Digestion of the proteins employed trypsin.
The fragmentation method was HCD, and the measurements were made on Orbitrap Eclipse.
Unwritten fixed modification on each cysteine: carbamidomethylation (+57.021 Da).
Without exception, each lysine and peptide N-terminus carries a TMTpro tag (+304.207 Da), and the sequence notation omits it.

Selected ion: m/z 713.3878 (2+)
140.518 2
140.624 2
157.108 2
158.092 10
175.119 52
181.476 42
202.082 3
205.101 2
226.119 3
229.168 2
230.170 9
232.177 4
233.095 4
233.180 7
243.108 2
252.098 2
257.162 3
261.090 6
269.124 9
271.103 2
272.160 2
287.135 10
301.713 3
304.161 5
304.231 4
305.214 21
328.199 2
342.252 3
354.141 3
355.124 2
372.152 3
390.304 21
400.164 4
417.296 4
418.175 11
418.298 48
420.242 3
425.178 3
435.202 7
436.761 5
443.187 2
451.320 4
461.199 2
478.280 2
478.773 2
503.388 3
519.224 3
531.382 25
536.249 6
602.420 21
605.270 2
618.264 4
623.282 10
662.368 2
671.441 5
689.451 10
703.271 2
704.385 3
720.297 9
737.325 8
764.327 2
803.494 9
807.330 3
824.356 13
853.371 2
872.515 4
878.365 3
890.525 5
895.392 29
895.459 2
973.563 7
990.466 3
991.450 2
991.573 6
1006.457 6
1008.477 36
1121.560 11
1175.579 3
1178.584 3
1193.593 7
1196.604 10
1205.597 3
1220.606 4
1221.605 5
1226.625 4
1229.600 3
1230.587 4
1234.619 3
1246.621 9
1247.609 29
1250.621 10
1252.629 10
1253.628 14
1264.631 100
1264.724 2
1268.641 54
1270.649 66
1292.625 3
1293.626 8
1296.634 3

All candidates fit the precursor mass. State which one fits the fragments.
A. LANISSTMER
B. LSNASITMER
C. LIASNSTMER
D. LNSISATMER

Answer C: LIASNSTMER.

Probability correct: 99%
What each peak is:
- y(1), 175.119
- b(1), 418.298
- y(9), 1008.477
- y(8), 895.392
- b(2), 531.382
- b(3), 602.420
- intact tag, 305.214
- a(1), 390.304
- y(7), 824.356
- y(3)-NH3, 418.175
- y(5), 623.282
- y(2)-NH3, 287.135
- b(4), 689.451
- y(1)-NH3, 158.092
- b(5), 803.494
- y(6)-NH3, 720.297
- y(6), 737.325
- b(7)-H2O, 973.563
- y(3), 435.202
- int(ME), 261.090
- b(7), 991.573
- y(4), 536.249
- y(2), 304.161
- b(4)-H2O, 671.441
- b(6), 890.525
- int(TM), 233.095
- b(6)-H2O, 872.515
- y(4)-NH3, 519.224
- y(8)-NH3, 878.365
- parent-H2O++, 704.385
- y(9)-H2O, 990.466
- a(2), 503.388
- y(7)-NH3, 807.330
- int(SN), 202.082
- y(9)-NH3, 991.450
- y(1)-H2O, 157.108
- y(5)-H2O, 605.270
- int(TM-CO), 205.101
- int(IAS), 272.160